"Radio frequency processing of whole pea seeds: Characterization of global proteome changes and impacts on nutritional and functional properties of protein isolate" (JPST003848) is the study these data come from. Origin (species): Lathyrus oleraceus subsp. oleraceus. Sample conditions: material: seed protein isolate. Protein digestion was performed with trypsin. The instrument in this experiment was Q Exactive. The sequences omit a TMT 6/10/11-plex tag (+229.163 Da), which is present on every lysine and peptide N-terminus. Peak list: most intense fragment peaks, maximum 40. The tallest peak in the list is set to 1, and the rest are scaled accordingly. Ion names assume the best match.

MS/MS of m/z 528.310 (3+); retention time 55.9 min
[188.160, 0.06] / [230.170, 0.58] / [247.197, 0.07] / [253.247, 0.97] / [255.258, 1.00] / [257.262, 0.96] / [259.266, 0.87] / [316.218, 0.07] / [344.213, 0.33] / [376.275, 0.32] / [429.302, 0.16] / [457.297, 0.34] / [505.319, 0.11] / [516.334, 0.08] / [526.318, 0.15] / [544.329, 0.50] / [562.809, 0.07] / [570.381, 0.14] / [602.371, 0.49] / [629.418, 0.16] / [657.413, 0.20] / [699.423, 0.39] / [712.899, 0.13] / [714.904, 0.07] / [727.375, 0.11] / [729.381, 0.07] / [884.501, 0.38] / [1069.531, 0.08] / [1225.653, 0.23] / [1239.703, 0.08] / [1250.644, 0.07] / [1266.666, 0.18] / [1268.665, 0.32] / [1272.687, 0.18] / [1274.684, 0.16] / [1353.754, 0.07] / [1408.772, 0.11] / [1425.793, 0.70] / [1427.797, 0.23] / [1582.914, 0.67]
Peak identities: none
Candidate peptides: no peptide assigned